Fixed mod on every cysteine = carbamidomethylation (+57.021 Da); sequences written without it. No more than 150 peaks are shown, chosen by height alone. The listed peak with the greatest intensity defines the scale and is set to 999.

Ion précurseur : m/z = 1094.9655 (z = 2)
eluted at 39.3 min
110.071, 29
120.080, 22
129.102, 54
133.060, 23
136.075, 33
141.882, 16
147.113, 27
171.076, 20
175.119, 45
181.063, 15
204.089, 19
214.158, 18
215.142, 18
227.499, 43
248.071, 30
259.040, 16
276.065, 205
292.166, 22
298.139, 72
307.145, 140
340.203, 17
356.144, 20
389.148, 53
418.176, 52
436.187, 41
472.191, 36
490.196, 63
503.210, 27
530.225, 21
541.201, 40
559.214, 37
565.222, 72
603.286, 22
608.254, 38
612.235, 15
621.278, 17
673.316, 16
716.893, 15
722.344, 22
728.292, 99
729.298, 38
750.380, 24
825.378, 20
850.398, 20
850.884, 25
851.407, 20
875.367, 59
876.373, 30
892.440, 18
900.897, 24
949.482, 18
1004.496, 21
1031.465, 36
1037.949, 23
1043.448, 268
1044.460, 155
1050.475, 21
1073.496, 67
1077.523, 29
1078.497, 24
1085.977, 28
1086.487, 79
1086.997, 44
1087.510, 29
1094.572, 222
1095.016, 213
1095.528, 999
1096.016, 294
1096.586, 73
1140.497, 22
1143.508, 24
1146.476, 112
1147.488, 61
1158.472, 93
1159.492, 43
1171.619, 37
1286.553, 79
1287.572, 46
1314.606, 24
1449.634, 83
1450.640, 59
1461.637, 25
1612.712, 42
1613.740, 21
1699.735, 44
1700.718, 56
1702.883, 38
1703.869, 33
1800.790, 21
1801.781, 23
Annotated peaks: 120.080 imm(F); 129.102 y1-H2O; 136.075 imm(Y); 147.113 y1; 248.071 a2; 276.065 b2; 292.166 internal-YK; 307.145 y2; 389.148 b3; 418.176 y3-H2O; 436.187 y3; 472.191 b4-H2O; 490.196 b4; 559.214 b5-H2O; 565.222 y4; 728.292 y5; 729.298 y5 13C; 875.367 y6; 876.373 y6 13C; 900.897 y14++; 1031.465 b8; 1043.448 y8; 1044.460 y8 13C; 1085.977 parent-H2O++; 1146.476 b9; 1147.488 b9 13C; 1158.472 y9; 1286.553 y10; 1449.634 y11; 1450.640 y11 13C; 1461.637 b12; 1612.712 y12; 1699.735 y13; 1800.790 y14; 1801.781 y14 13C
Likeliest peptide: DCLTSYYKDPAFYEECK
Estimated confidence: firm
Molecular formula: C97H137N21O33S2; Calculated mass: 2187.9129 Da; Error: +1.6 ppm; Intensity explained: 41%; Neutral mass: 2187.916 Da

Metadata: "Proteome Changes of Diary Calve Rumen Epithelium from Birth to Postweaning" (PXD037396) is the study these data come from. The origin of the sample is Bos taurus. Conditions of this sample: strain: Holstein; material: rumen epithelium. The proteins were cleaved with trypsin. Instrument: Q Exactive HF, HCD.